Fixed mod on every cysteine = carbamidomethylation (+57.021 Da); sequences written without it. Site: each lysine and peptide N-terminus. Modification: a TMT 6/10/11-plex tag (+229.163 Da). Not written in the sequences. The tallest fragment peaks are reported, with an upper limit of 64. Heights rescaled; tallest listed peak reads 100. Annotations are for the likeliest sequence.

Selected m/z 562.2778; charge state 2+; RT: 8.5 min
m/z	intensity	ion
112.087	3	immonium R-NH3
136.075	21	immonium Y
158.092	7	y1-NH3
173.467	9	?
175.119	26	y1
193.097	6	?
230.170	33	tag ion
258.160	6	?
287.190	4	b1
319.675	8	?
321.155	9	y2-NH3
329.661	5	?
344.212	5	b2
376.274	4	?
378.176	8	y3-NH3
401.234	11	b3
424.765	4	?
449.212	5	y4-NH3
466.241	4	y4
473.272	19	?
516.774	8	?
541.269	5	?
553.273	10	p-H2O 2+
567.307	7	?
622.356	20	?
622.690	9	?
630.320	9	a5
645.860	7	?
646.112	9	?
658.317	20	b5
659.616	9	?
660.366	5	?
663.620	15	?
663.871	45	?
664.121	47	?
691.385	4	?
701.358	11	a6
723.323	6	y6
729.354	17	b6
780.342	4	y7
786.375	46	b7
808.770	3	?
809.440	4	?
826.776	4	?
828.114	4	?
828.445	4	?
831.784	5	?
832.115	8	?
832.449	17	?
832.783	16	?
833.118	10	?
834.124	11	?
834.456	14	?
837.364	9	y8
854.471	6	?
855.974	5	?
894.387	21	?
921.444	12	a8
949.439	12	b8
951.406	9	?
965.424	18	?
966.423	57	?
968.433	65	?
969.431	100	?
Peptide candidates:
- GGGPCAGYR 0.99
Modified residues: only the fixed ones
Calculated monoisotopic mass: 1122.5443 Da
Precursor error: -2.9 ppm
Share of listed intensity explained: 32%
Source protein: chitinase (CTHT_0018850, G0S2X6)
Position in protein: 2-10
Taxon: Chaetomium thermophilum
Neutral mass: 1122.541 Da
Order not shown by the fragments: P4-C5

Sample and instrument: Material from Thermochaetoides thermophila was analysed. Experimental condition: strain: CGMCC 3.17990; material: mycelium; medium: CCM medium; time: 3 days growth; temperature: 30, 50 and 55 °C mixed in one TMT set; fraction: 7. The protease here was trypsin. Instrument used: Q Exactive Plus. Fragmentation used: HCD.